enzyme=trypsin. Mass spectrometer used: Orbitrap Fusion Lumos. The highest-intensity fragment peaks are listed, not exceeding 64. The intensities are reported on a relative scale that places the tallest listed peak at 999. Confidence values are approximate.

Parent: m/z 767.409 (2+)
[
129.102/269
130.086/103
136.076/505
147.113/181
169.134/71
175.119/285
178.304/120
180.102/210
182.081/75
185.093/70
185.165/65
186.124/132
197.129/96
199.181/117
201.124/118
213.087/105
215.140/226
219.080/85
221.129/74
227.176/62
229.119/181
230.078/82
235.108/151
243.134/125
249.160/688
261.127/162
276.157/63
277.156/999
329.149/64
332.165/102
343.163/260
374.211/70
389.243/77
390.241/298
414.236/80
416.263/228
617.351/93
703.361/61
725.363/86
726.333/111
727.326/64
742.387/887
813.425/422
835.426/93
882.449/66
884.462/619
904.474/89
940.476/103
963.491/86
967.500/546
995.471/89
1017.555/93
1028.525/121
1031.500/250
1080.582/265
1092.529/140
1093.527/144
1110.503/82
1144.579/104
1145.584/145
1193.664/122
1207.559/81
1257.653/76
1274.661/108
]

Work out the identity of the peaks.
136.076 -> Y immonium | 175.119 -> y1 | 199.181 -> int LI-28 | 201.124 -> int DI-28 | 219.080 -> int M(+15.99)A | 227.176 -> int LI | 229.119 -> int DI | 230.078 -> int ND | 249.160 -> a2 | 261.127 -> int IM(+15.99) | 277.156 -> b2 | 332.165 -> int IM(+15.99)A | 343.163 -> int NDI | 374.211 -> int LIM(+15.99) | 390.241 -> b3 | 416.263 -> y3 | 725.363 -> y6-17 | 742.387 -> y6 | 813.425 -> y7 | 884.462 -> y8 | 967.500 -> y9-64 | 1031.500 -> y9 | 1080.582 -> y10-64 | 1144.579 -> y10 | 1145.584 -> y10 iso1 | 1193.664 -> y11-64

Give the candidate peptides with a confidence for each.
IYLIM(+15.99)AAPNDIQR, very high

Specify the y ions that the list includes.
y1, y3, y6, y7, y8, y9 and y10.